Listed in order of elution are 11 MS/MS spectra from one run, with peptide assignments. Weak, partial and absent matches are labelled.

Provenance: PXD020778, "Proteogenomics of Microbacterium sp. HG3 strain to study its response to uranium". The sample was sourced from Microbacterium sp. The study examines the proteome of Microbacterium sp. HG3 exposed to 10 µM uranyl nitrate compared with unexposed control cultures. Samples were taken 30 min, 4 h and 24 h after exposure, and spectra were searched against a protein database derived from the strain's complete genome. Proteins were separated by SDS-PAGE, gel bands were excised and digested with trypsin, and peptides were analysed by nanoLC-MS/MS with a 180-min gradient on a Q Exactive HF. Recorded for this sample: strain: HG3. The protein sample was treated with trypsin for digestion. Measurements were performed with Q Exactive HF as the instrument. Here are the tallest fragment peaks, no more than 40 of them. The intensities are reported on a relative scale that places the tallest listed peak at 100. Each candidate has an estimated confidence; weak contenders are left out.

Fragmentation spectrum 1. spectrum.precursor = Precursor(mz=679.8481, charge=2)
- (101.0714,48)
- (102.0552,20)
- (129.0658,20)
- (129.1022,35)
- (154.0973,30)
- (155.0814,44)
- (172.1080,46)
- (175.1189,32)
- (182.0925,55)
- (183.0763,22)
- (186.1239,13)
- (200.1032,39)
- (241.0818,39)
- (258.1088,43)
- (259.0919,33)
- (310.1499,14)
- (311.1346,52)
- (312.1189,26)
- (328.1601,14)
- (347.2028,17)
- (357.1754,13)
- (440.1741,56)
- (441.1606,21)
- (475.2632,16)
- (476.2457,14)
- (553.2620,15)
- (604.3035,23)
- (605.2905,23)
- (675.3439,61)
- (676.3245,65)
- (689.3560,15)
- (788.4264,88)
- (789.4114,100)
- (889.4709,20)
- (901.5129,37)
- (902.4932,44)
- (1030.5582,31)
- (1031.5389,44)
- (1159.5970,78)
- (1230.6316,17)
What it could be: {"QAQEILAEQ(+0.98)ATR": "toss-up", "QAQ(+0.98)EILAEQATR": "long shot"}
Neutral mass: 1357.682 Da
Ions assigned, taking the likeliest candidate:
y1	175.1189
y3	347.2028
y4	476.2457
y5	605.2905
y6	676.3245
y7	789.4114
y8	902.4932
y9	1031.5389
y10	1159.5970
y11	1230.6316
b2	200.1032
b3	328.1601
b2-18	182.0925
b2-17	183.0763
b3-18	310.1499
b3-17	311.1346
b4-17	440.1741
b5-17	553.2620
a1	101.0714
a2	172.1080
internal EQ(+0.98)-18	241.0818
internal QE	258.1088
internal EQ(+0.98)	259.0919
imm(E)	102.0552

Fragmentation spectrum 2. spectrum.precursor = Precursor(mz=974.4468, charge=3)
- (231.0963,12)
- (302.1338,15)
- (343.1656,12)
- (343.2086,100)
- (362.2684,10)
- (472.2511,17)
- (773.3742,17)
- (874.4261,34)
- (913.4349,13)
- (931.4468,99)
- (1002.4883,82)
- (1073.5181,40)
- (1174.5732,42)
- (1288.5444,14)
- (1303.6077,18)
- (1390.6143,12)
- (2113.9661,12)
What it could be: {"SDNKENEVTEAAAATSETAAGTTQ(+0.98)AEPAR": "very likely"}
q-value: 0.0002 | Source protein: Small ribosomal subunit protein uS5 (rpsE, A0A4Y4B1K9) | Neutral mass: 2920.319 Da
Ions assigned:
y3	343.2086
y4	472.2511
y7	773.3742
y8	874.4261
y9	931.4468
y10	1002.4883
y11	1073.5181
y12	1174.5732
y13	1303.6077
b12	1288.5444
y9-18	913.4349
internal TE	231.0963
internal TEA	302.1338

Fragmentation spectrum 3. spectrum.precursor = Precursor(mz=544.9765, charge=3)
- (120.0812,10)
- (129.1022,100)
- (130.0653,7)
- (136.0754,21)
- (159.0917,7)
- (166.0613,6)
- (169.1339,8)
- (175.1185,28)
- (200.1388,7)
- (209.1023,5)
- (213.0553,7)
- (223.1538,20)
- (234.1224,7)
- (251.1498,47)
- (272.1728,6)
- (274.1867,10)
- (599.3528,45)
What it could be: {"LHLHFWAKPVEVR as its M+1 isotope": "very likely"}
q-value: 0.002 | Neutral mass: 1631.908 Da (M+1 peak)
Ions assigned:
y1	175.1185
y2	274.1867
y5	599.3528
b2	251.1498
a2	223.1538
internal AK	200.1388
imm(F)	120.0812
imm(W)	159.0917

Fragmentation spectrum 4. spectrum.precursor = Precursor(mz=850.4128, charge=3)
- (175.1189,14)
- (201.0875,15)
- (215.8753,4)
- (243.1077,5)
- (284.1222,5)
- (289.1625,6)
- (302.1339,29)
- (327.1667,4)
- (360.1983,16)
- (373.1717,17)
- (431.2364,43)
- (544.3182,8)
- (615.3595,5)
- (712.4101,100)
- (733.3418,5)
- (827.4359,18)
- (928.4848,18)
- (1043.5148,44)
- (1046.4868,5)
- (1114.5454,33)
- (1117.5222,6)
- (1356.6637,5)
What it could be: {"TAEALAGTTTGFANQADTDPAIAANR as its M+1 isotope": "likely", "TAEALAGTTTGFAN(+0.98)QADTDPAIAANR": "long shot"}
Neutral mass: 2548.217 Da (M+1 peak)
Ions assigned, taking the likeliest candidate:
y1	175.1189
y2	289.1625
y3	360.1983
y4	431.2364
y5	544.3182
y6	615.3595
y7	712.4101
y8	827.4359
y9	928.4848
y10	1043.5148
y11	1114.5454
y13	1356.6637
b3	302.1339
b4	373.1717
b3-18	284.1222
internal AE	201.0875
internal NQ	243.1077

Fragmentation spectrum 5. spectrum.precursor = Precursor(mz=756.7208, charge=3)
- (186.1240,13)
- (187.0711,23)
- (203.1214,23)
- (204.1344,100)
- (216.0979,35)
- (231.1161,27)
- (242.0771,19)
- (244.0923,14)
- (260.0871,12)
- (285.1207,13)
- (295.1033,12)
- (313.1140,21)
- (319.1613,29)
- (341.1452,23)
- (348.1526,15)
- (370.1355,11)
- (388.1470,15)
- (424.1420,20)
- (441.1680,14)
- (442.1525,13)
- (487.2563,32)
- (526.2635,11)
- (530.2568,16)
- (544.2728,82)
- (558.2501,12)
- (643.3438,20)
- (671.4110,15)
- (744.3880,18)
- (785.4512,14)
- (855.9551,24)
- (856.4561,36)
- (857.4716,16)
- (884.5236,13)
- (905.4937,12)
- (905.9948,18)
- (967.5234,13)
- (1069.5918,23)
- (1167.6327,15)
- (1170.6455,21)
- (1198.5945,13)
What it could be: {"AN(+0.98)GSQVTVGVRPEDITVGPADGK": "near certain"}
Neutral mass: 2267.141 Da
Ions assigned:
y2	204.1344
y3	319.1613
y5	487.2563
y6	544.2728
y7	643.3438
y8	744.3880
y9	857.4716
y12	1198.5945
y17^2	855.9551
y18^2	905.4937
b2	187.0711
b3	244.0923
b6	558.2501
y2-18	186.1240
y6-18	526.2635
b4-18	313.1140
b5-18	441.1680
b5-17	442.1525
a3	216.0979
a6	530.2568
internal N(+0.98)GS-18	242.0771
internal N(+0.98)GS	260.0871
internal GPAD	341.1452
internal N(+0.98)GSQ	388.1470
y17^2 13C	856.4561
y18^2 13C	905.9948

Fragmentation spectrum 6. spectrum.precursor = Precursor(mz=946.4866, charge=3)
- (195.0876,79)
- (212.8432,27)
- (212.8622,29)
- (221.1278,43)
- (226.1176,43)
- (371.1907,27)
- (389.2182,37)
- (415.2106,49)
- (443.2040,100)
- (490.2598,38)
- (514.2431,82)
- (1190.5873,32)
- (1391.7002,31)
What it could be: {"TFGHAGTIQVAFSGAGDREIIAFTAGNK as its M+1 isotope": "toss-up"}
Neutral mass: 2836.438 Da (M+1 peak)
Ions assigned:
y4	389.2182
y5	490.2598
y13	1391.7002
b4	443.2040
b5	514.2431
a2	221.1278
a4	415.2106
internal GH	195.0876

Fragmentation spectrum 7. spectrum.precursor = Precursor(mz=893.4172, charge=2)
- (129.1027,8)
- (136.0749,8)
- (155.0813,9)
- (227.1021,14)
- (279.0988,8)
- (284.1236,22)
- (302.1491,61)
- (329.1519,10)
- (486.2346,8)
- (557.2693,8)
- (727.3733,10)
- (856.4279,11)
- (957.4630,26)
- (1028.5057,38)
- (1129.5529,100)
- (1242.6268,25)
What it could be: {"MEGPEITATEAVLDN(-17.03)GR": "likely"}
Neutral mass: 1784.820 Da
Ions assigned:
y3	329.1519
y5	557.2693
y7	727.3733
y8	856.4279
y9	957.4630
y10	1028.5057
y11	1129.5529
y12	1242.6268
internal GP	155.0813
internal PE	227.1021
internal EGP	284.1236

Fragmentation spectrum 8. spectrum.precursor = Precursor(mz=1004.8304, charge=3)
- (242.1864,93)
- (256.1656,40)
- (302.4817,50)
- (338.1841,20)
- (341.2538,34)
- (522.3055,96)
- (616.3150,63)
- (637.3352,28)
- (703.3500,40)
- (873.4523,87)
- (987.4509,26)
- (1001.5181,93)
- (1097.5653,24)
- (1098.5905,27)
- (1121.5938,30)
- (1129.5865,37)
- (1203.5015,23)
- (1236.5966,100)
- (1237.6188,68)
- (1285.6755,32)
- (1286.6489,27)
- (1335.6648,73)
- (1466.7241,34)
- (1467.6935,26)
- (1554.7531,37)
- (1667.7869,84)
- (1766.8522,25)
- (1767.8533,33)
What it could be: {"AALDDAC(+57.02)AEGIDPALELGVQGAGLSGGQAQR as its M+2 isotope": "toss-up"}
Neutral mass: 3011.469 Da (M+2 peak)
Ions assigned:
y6	616.3150
y7	703.3500
y9	873.4523
y11	1001.5181
y12	1129.5865
y14	1285.6755
b3	256.1656

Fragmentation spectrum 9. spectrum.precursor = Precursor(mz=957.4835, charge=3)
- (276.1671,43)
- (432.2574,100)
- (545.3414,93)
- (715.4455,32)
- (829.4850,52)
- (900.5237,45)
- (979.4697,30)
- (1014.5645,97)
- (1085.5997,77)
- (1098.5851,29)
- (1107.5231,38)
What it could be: {"EWVDAAHAVGALASYDQANANGILGVTR as its M+1 isotope": "very likely"}
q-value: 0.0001 | Neutral mass: 2869.429 Da (M+1 peak)
Ions assigned:
y2	276.1671
y4	432.2574
y5	545.3414
y7	715.4455
y8	829.4850
y9	900.5237
y10	1014.5645
y11	1085.5997
b9	979.4697
b11	1107.5231

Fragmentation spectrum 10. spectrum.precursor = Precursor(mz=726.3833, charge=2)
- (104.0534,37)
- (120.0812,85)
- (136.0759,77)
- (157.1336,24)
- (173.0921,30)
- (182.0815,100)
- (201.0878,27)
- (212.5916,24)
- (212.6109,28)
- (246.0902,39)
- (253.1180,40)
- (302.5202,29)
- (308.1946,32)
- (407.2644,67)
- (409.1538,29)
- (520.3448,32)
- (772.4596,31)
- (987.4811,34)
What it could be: {"MNYLASPPLVIAY": "near certain"}
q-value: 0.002 | Neutral mass: 1450.752 Da | Cleavage: one end was not made by the enzyme
Ions assigned:
y1	182.0815
y2	253.1180
y7	772.4596
b2	246.0902
b3	409.1538
internal PPL	308.1946
internal PPLV	407.2644
internal PPLVI	520.3448
imm(M)	104.0534
imm(Y)	136.0759

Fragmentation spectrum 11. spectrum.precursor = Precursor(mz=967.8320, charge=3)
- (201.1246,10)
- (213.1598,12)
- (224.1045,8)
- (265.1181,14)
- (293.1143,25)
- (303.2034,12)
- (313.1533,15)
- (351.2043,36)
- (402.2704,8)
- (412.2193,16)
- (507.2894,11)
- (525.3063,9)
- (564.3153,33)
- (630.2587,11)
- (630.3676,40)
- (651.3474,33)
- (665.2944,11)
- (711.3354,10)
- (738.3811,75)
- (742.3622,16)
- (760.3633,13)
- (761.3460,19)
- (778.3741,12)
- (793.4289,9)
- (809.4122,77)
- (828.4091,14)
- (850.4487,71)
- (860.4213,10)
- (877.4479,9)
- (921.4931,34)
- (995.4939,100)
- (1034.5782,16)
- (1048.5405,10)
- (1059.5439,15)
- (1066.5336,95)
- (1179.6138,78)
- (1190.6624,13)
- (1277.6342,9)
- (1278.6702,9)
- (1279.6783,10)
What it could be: {"STFNNTIVSITDPSGAVISWASSGGVGFK as its M+2 isotope": "very likely"}
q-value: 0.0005 | Source protein: Small ribosomal subunit protein uS11 (rpsK, A0A147F509) | Neutral mass: 2900.474 Da (M+2 peak)
Ions assigned:
y3	351.2043
y5	507.2894
y6	564.3153
y7	651.3474
y8	738.3811
y9	809.4122
y10	995.4939
b6	665.2944
b7	778.3741
b8	877.4479
y13-17	1277.6342
b7-18	760.3633
b7-17	761.3460
b8-17	860.4213
b10-18	1059.5439
internal SI	201.1246
internal IV	213.1598
internal PSGA	313.1533
internal PSGAV	412.2193
internal PSGAVI	525.3063